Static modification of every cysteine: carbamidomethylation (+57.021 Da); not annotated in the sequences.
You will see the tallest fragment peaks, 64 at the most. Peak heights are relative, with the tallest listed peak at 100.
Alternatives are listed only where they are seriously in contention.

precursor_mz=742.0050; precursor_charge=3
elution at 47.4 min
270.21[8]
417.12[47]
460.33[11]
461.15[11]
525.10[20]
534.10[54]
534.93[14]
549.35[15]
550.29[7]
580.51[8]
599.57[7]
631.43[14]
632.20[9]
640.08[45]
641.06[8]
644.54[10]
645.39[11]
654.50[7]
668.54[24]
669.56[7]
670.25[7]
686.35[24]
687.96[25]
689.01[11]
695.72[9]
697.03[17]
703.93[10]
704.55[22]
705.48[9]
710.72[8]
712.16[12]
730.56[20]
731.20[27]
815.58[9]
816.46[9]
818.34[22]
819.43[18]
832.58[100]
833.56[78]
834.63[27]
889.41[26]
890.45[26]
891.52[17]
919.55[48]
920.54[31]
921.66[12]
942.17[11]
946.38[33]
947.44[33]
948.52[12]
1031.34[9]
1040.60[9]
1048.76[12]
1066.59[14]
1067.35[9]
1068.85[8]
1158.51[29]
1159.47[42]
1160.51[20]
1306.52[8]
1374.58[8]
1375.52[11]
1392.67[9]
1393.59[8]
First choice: WRGECEAGPDFSPSVCNKK - high
PTMs: only the fixed ones
Calculated monoisotopic mass: 2222.9837 Da
Mass error: +4.2 ppm
Measured neutral mass: 2222.993 Da
Order taken from the database: W1-E6, P9-D10, P13-V15, C16-K19
Peak labels: 460.33 = y8^2; 534.10 = y9^2; 549.35 = y4; 550.29 = y4 isotope; 640.08 = y11^2; 644.54 = b11-18^2; 668.54 = y12^2; 697.03 = b12^2; 703.93 = y13^2; 818.34 = b6; 832.58 = y7; 889.41 = b7; 919.55 = y8; 920.54 = y8 isotope; 946.38 = b8; 1066.59 = y9; 1158.51 = b10; 1374.58 = b12-18; 1392.67 = b12; 1393.59 = b12 isotope

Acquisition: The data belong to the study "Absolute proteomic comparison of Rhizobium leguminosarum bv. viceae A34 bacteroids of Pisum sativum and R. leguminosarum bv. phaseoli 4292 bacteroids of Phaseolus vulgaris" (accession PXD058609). Experimental condition: material: root nodule bacteroids. The proteins were cleaved with trypsin. Acquisition details: instrument LTQ Orbitrap, fragmentation CID. Fragment masses are of low resolution, good to about 0.5 m/z.